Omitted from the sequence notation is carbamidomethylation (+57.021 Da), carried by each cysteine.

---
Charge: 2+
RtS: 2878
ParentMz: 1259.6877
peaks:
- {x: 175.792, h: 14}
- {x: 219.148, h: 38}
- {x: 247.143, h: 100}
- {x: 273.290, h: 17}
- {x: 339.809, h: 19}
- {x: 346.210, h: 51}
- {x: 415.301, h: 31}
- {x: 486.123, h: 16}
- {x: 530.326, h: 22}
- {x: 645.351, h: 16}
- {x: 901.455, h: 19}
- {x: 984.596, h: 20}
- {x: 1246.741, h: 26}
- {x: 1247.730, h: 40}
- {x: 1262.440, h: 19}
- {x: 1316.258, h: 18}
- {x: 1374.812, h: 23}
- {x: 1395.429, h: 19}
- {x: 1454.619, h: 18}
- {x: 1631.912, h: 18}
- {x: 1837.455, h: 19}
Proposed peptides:
- FVVLPSEDEKQYVILIDDVIR[Dimethyl] | low, 40%
- none of these | low, 60%
Explained peaks:
219.148 a2
247.143 b2
346.210 b3
415.301 y3
530.326 y4
645.351 y5
984.596 y8
1246.741 y10
1374.812 y11
1631.912 y13

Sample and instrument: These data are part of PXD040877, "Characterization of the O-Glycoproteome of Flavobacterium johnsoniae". The sample originates from Flavobacterium johnsoniae UW101. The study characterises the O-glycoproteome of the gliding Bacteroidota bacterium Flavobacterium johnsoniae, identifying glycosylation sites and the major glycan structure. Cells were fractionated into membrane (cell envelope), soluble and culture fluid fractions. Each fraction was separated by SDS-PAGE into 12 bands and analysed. Recorded for this sample: strain: UW101; material: soluble fraction; extract: SDS-PAGE gel bands, trypsin digest. Peptides were produced with trypsin as the protease. Instrument of acquisition: Orbitrap Fusion Lumos.